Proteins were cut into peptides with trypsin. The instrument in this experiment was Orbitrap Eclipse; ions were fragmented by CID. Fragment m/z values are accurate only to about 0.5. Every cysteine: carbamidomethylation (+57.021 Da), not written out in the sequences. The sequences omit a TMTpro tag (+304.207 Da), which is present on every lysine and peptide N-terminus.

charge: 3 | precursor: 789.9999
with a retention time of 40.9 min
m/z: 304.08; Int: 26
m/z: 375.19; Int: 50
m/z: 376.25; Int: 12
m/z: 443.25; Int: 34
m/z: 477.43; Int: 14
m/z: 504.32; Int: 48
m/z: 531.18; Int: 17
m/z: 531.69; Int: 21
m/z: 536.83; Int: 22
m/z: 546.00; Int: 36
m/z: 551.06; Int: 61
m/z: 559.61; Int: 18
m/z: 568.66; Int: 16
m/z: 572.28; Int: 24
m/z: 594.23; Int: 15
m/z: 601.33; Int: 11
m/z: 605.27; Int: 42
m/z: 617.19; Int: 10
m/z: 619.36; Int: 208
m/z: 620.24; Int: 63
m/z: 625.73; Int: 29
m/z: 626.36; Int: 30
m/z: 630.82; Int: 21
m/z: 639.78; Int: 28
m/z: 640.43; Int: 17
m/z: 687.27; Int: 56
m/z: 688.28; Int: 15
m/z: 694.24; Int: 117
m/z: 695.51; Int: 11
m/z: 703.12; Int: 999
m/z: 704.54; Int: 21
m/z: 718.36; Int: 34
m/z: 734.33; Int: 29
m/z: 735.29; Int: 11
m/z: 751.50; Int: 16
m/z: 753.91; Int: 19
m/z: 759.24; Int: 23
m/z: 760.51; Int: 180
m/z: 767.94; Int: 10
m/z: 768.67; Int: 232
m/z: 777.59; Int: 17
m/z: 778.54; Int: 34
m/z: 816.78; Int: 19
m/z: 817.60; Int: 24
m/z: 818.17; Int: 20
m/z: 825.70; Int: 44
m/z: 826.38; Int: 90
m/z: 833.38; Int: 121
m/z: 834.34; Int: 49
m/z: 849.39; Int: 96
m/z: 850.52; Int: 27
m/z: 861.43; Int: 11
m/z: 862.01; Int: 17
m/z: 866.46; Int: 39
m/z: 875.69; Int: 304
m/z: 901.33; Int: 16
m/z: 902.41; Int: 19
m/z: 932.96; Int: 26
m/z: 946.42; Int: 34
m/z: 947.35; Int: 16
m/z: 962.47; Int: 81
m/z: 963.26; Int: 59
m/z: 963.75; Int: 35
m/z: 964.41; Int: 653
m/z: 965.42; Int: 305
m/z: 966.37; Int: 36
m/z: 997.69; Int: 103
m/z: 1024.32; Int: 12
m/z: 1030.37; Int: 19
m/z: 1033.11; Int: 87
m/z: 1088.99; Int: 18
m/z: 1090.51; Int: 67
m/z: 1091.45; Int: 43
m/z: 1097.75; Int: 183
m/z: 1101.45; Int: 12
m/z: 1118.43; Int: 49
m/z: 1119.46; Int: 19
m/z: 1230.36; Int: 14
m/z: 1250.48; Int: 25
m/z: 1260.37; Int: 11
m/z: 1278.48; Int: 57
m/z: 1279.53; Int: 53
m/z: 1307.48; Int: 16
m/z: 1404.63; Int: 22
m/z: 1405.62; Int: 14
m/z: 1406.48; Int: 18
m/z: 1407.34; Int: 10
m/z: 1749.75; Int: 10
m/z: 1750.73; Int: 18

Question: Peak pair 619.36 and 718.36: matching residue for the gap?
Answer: The gap is 99.00, which matches valine (V), residue mass 99.07.

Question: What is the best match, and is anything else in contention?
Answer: GDQEDDPGCQEDVDEAER
Certainty: 0.99

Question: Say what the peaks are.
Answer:
304.08 y2
375.19 y3
376.25 y3 iso1
504.32 y4
536.83 y9-H2O^2
546.00 y9^2
605.27 b3
619.36 y5
620.24 y5 iso1
625.73 y10^2
630.82 b9-H2O^2
639.78 b9^2
694.24 y12-NH3^2 or y12-H2O^2
703.12 y12^2
718.36 y6
734.33 b4
735.29 b4 iso1
759.24 b11-H2O^2
760.51 y13^2
768.67 b11^2
833.38 y7
834.34 y7 iso1
849.39 b5
850.52 b5 iso1
866.46 b13-H2O^2
875.69 b13^2
932.96 b14^2
962.47 y8
964.41 b6
965.42 b6 iso1
997.69 b15^2
1033.11 b16^2
1090.51 y9
1091.45 y9 iso1
1097.75 b17^2
1118.43 b8
1119.46 b8 iso1
1250.48 y10
1278.48 b9
1279.53 b9 iso1
1307.48 y11
1404.63 y12
1405.62 y12 iso1
1749.75 b13

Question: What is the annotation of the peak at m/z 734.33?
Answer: What appears at m/z 734.33 is b4, namely the first 4 residues (GDQE), charge 1+.

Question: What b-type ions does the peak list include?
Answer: b3, b4, b5, b6, b8, b9, b11, b13, b14, b15, b16 and b17.